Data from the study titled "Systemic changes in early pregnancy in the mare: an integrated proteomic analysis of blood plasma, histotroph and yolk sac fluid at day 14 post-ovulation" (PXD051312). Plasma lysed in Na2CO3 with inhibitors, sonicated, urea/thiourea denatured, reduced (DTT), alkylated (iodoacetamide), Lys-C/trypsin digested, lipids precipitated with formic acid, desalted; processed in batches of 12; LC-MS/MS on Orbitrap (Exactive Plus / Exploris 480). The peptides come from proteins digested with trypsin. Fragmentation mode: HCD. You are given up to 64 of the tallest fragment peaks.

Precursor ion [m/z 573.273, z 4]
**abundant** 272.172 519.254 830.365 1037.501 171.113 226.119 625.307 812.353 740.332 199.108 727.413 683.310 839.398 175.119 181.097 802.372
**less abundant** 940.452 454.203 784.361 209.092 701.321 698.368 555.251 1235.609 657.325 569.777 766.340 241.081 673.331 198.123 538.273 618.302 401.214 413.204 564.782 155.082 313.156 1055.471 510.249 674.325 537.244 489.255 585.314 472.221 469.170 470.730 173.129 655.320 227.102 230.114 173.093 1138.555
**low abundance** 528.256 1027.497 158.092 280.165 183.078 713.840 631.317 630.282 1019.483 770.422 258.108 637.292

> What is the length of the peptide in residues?
It contains 20 residues.

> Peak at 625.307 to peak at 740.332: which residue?
Spacing 115.025 -> aspartate (D), residue mass 115.027.

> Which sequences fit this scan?
EADRTQEPQPTPTVDSHEPR (0.99)

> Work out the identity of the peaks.
y1-17 (158.092), internal PT-28 (171.113), a2 (173.093), y1 (175.119), internal PT-18 (181.097), b2-18 (183.078), internal PQ-28 (198.123), internal PT (199.108), internal EP-18 (209.092), internal PQ (226.119), internal EP (227.102), internal TQ (230.114), internal QE (258.108), y2 (272.172), y5^2 (313.156), y3 (401.214), internal PTVD (413.204), b4-18 (454.203), internal DSHE (469.170), y8^2 (470.730), b4 (472.221), y9-18^2 (510.249), y9^2 (519.254), y4 (538.273), b5-18 (555.251), y10^2 (569.777), y11^2 (618.302), y5 (625.307), internal PTVDSH (637.292), y12-18^2 (673.331), b6-18 (683.310), b6 (701.321), y6 (740.332), a7 (802.372), b7-18 (812.353), b7 (830.365), y7 (839.398), y8 (940.452), y9-18 (1019.483), y9 (1037.501), b9 (1055.471), y10 (1138.555), y11 (1235.609)

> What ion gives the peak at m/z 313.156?
The peak at m/z 313.156 comes from y5^2, that is, the last 5 residues (SHEPR), charge 2+.

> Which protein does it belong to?
Jupiter microtubule associated homolog 2 (JPT2, A0A9L0THN8), residues 176 to 195.

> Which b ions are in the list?
b4, b6, b7 and b9.

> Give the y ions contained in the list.
y1, y2, y3, y4, y5, y6, y7, y8, y9, y10 and y11.